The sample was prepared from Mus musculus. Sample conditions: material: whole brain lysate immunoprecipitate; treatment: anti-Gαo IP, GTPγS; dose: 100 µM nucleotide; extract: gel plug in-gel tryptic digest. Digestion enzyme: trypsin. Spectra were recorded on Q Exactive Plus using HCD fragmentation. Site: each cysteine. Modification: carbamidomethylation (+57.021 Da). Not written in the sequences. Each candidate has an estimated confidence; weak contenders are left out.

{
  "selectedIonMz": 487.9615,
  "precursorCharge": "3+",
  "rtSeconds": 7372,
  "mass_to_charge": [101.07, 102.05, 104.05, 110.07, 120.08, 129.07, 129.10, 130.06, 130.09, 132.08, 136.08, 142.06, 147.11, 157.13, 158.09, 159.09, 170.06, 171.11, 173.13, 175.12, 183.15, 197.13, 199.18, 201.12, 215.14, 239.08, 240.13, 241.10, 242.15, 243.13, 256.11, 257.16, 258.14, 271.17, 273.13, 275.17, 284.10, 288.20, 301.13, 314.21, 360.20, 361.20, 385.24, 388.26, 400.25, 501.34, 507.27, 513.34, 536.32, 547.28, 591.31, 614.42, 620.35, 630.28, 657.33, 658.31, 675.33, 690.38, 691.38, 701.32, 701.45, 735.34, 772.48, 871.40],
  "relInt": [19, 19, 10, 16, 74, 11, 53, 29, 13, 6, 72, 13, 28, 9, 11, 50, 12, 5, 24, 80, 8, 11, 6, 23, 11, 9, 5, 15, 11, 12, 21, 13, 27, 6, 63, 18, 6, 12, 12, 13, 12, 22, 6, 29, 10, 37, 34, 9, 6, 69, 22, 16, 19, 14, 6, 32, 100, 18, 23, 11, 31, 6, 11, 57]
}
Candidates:
  YGKLEVASLLLQK (near certain, 99%)
Monoisotopic mass: 1460.8603 Da | Mass error: +1.6 ppm | Bonds covered: 8 of 12 | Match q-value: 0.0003 | Protein match: Ankyrin-3 (Ank3, G5E8K5) | Position in protein: 558-570
Annotated peaks: 101.07 [Imm-Q], 102.05 [Imm-E], 129.10 [y1-18], 130.09 [y1-17], 136.08 [Imm-Y], 147.11 [y1], 257.16 [y2-18], 258.14 [y2-17], 275.17 [y2], 314.21 [internal SLL], 385.24 [internal ASLL], 388.26 [y3], 501.34 [y4], 591.31 [b5], 614.42 [y5], 690.38 [b6], 701.45 [y6], 772.48 [y7]